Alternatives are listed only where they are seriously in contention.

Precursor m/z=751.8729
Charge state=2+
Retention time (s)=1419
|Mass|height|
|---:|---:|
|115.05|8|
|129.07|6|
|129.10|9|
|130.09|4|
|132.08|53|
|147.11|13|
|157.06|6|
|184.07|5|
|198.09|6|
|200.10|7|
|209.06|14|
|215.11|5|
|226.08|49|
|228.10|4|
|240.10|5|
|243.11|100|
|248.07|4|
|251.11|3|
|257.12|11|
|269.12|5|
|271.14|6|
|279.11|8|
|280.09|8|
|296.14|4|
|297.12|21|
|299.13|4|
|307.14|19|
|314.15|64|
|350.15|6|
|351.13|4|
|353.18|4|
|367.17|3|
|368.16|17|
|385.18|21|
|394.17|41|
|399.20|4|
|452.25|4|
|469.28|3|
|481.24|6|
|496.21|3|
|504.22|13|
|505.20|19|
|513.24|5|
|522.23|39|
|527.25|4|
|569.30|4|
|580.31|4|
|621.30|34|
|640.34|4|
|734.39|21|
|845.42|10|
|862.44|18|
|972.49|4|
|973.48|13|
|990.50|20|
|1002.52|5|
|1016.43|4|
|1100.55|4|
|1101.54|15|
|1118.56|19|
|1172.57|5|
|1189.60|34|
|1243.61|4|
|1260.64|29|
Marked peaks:
y1: 147.11
y2: 307.14
y3: 394.17
y4: 522.23
y5: 621.30
y6: 734.39
y7: 862.44
y8: 990.50
y9: 1118.56
y10: 1189.60
y11: 1260.64
b2: 243.11
b3: 314.15
b4: 385.18
b5: 513.24
y1-H2O: 129.10
y1-NH3: 130.09
y4-H2O: 504.22
y4-NH3: 505.20
y7-NH3: 845.42
y8-H2O: 972.49
y8-NH3: 973.48
y9-H2O: 1100.55
y9-NH3: 1101.54
y10-NH3: 1172.57
y11-NH3: 1243.61
b2-NH3: 226.08
b3-H2O: 296.14
b3-NH3: 297.12
b4-H2O: 367.17
b4-NH3: 368.16
b5-NH3: 496.21
a2: 215.11
QA internal: 200.10
SC[+57.0215] internal: 248.07
QQ internal: 257.12
QAA internal: 271.14
QAAQ internal: 399.20
QQLV internal: 469.28
Best hit: NQAAQQQLVQSC[+57.0215]K
Confidence: 0.99
Next best: none found
Molecular formula: C60H103N21O22S
Monoisotopic mass: 1501.7307 Da
Error: +0.3 ppm
Bond coverage: 11 of 12
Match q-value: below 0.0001
Source protein: Talin 1 (TLN1, A0A671YKR0)
Organism: Sparus aurata
Order not fixed by the main ion series: N1-Q2

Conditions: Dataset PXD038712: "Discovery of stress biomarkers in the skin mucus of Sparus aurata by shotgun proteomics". Species of origin: Sparus aurata. The sample: material: skin mucus; treatment: hypoxia. Protease used: trypsin. Mass spectrometer used: Q Exactive.